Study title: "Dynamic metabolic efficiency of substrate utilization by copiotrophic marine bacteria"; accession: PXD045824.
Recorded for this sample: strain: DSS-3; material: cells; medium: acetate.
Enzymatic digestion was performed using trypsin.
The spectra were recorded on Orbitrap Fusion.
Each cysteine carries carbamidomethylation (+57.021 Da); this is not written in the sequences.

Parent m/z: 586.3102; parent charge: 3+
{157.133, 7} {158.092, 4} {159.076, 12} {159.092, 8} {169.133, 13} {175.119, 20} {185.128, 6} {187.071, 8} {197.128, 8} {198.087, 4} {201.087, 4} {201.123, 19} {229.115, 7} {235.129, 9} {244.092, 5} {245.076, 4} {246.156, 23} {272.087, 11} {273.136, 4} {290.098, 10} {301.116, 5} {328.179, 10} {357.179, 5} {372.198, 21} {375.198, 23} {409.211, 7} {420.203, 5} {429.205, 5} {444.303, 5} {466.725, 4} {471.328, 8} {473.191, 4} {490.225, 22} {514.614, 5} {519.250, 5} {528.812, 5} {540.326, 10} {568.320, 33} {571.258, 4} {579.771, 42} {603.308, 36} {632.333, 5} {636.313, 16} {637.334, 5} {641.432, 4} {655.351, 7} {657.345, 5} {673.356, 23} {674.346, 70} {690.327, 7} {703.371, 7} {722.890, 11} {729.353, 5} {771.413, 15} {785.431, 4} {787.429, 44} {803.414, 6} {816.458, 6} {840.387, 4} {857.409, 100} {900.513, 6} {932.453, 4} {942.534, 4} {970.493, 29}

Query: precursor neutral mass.
Taking the proton mass 1.00728 off the m/z and then multiplying by 3 gives 1755.909 Da.

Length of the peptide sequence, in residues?
Length: 17 residues.

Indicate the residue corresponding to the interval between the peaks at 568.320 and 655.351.
For a gap of 87.031, the match is serine (S), with residue mass 87.032.

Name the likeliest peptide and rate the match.
RGSAPVSSDILALDEAR
Reliability: near certain

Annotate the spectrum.
b9 = 857.409, y6 = 674.346, y7 = 787.429, y5 = 603.308, b6 = 568.320, b10 = 970.493, y2 = 246.156, y3 = 375.198, y4 = 490.225, b4 = 372.198, y1 = 175.119, PV-CO internal = 169.133, SA internal = 159.076, SSD-H2O internal = 272.087, a6 = 540.326, b7²⁺ = 328.179, SSD internal = 290.098, b5²⁺ = 235.129, PV internal = 197.128, b7 = 655.351, LA-CO internal = 157.133, y8 = 900.513, LA internal = 185.128, b9²⁺ = 429.205, b9-H2O²⁺ = 420.203, DE internal = 245.076, EA internal = 201.087, y1-NH3 = 158.092, b9-NH3 = 840.387